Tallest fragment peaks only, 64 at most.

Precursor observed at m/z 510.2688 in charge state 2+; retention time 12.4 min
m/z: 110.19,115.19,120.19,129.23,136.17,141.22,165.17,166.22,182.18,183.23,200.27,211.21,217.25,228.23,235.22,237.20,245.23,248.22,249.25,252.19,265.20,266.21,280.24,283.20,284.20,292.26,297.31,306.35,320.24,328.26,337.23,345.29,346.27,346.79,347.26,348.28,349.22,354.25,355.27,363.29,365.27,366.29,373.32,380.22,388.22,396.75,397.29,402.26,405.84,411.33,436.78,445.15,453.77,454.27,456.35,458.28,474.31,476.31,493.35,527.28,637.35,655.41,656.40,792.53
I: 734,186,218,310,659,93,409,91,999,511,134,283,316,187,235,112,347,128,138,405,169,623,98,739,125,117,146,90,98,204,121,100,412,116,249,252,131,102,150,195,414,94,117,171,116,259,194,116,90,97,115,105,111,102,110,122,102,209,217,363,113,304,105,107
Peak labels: 182.18 y1 | 283.20 y2 | 527.28 y4 | 655.41 y5 | 328.26 y5²⁺ | 792.53 y6 | 396.75 y6²⁺ | 453.77 y7²⁺ | 228.23 b2 | 365.27 b3 | 493.35 b4 | 265.20 y2-H2O | 637.35 y5-H2O | 211.21 b2-NH3 | 348.28 b3-NH3 | 476.31 b4-NH3 | 200.27 a2 | 337.23 a3 | 110.19 immonium H | 120.19 immonium F | 136.17 immonium Y | 366.29 b3+i | 656.40 y5+i
Call: LNHKPFTY - very strong
PTMs: none; Formula: C49H70N12O12; Calculated monoisotopic mass: 1018.5236 Da; Mass error: -0.6 ppm; Intensity explained: 48%; From protein: Hexamerin 70b (Hex70b, Q6J4Q1); Precursor neutral mass: 1018.523 Da; Specificity: one end was not made by the enzyme; Residues the ladder does not order: P5-F6

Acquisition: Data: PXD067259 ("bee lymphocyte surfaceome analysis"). Biological source: Apis mellifera. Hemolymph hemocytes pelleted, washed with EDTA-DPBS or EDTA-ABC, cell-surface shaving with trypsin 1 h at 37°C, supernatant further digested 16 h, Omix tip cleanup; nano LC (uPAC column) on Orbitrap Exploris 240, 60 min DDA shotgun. Experimental condition: material: hemocytes; extract: cell-surface tryptic shaving peptides. Protein cleavage by trypsin. The instrument was Orbitrap Exploris 240, and the fragmentation method was HCD. Low-resolution MS/MS; allow 0.5 m/z on fragment masses.